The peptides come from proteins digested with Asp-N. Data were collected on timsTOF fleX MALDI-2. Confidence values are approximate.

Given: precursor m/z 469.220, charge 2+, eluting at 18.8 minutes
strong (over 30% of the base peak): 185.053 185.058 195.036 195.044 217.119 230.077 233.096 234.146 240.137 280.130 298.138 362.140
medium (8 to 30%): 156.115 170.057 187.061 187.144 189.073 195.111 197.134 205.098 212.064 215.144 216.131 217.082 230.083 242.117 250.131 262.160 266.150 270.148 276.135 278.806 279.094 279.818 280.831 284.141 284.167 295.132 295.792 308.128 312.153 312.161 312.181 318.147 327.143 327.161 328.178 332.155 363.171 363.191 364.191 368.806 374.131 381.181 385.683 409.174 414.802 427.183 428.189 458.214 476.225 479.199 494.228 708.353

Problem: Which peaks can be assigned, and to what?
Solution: 212.064 b2-H2O, 216.131 y2-H2O, 217.119 y2-NH3, 230.077 b2, 234.146 y2, 298.138 y5++, 362.140 int. TME, 363.191 y3, 427.183 b4-NH3, 476.225 y4-H2O, 494.228 y4, 708.353 y6

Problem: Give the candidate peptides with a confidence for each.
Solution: DNLTMEKS [very strong, 98%]

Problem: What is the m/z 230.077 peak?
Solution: It is b2 at m/z 230.077: the first 2 residues (DN), charge 1+.